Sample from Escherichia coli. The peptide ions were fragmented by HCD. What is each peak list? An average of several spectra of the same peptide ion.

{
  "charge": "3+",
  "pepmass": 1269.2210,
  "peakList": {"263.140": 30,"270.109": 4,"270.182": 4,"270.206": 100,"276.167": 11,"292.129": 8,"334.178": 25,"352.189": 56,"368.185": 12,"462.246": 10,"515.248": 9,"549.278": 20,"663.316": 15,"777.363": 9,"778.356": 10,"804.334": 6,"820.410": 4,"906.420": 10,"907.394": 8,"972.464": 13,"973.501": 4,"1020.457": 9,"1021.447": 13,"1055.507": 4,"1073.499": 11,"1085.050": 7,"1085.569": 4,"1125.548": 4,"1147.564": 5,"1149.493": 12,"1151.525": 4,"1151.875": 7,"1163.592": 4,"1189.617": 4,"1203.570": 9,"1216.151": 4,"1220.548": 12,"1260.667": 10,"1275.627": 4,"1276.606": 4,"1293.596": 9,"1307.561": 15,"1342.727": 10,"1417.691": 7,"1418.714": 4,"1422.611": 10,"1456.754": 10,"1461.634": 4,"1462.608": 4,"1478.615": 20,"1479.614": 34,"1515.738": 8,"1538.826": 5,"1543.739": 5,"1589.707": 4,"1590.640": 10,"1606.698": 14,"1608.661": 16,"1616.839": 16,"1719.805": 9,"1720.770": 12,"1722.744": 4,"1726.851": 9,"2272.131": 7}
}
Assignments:
mz,ion
276.167,y2
462.246,y3
549.278,y4
663.316,y5
777.363,y6
906.420,y7
1020.457,y8
1149.493,y9
1220.548,y10
1307.561,y11
1422.611,y12
804.334,y14(2+)
1720.770,y15
515.248,b5
972.464,b9
1073.499,b10
1293.596,b12
1590.640,y14-NH3
270.109,b3-H2O
1055.507,b10-H2O
1461.634,b14-H2O
1462.608,b14-NH3
Top hit: GETQVTDQLTGYGQ[Deamidated]WEYQIQGN[Deamidated]SAENENNSWTR [very low]; GETQVTDQLTGYGQWEYQ[Deamidated]IQGN[Deamidated]SAENENNSWTR [very low]; GETQVTDQLTGYGQWEYQIQ[Deamidated]GN[Deamidated]SAENENNSWTR [very low]
The doubt is over which residue is modified.